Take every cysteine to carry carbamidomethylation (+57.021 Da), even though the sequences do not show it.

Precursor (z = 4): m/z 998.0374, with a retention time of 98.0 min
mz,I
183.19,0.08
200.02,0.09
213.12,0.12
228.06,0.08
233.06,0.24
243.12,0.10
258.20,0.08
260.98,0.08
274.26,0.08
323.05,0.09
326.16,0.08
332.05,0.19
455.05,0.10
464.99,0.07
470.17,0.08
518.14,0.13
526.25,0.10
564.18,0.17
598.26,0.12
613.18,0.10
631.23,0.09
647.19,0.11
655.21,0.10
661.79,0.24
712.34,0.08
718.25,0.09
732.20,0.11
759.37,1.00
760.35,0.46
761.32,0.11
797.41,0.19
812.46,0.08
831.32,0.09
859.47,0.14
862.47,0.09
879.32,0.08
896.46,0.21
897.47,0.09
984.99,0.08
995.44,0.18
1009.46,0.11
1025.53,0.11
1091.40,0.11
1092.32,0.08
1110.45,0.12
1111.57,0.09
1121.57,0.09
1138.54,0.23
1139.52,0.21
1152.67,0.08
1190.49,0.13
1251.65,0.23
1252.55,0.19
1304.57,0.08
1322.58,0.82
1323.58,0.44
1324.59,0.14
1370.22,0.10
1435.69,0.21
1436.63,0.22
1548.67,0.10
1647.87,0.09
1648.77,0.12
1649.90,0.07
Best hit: IKEVQAQVLELPYAGEELSMLVLLPDDHVPLSSVEK
Probability: 0.98
Modified residues: none; Elemental formula: C180H294N42O57S; Error: +2.2 ppm; Explained intensity: 62%; Backbone bonds with an ion: 15 of 35; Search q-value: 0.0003; Precursor neutral mass: 3988.120 Da; Order not fixed by the main ion series: I1-V4, A6-Q7, P12-L21, H28-V29, P30-K36
Marked peaks:
  258.20 y2-H2O
  470.17 b4
  598.26 b5
  613.18 y11^2
  661.79 y12^2
  718.25 y13^2
  759.37 y7
  760.35 y7 M+1
  797.41 b7
  879.32 b8-NH3
  896.46 b8
  897.47 b8 M+1
  995.44 y9
  1009.46 b9
  1110.45 y10
  1111.57 y10 M+1
  1121.57 b10-NH3
  1138.54 b10
  1139.52 b10 M+1
  1251.65 b11
  1252.55 b11 M+1
  1304.57 y12-H2O
  1322.58 y12
  1323.58 y12 M+1
  1435.69 y13
  1436.63 y13 M+1
  1548.67 y14
  1647.87 y15

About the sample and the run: Proteins were subjected to digestion with trypsin. The fragmentation method was HCD. Fragment m/z values are accurate only to about 0.5.